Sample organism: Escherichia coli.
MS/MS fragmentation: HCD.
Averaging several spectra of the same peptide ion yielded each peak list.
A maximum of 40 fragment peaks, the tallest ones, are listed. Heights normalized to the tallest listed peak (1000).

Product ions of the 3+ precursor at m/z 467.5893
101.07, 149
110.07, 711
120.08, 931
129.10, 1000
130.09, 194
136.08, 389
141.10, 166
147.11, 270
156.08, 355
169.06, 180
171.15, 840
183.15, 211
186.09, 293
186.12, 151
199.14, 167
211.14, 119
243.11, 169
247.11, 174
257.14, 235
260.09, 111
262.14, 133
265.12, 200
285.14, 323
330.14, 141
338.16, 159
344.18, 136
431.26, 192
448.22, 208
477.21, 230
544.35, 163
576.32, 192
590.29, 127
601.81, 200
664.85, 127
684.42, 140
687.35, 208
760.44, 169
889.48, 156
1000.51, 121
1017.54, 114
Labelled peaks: 129.10 y1-H2O, 171.15 a2, 147.11 y1, 448.22 y3, 601.81 y10²⁺, 130.09 y1-NH3, 576.32 y4, 760.44 y6, 199.14 b2, 889.48 y7, 101.07 imm Q, 262.14 y2, 1000.51 y8-NH3, 1017.54 y8
Rank 1: VVGQQEAIKWDK
Estimated probability: 0.99
Molecular formula: C63H101N17O19
Calculated mass: 1399.7460 Da
Backbone bonds with an ion: 8 of 11
Protein: Periplasmic nitrate reductase (napA, P33937)
Location: 32-43
Residues the ladder does not order: G3-Q4, A7-I8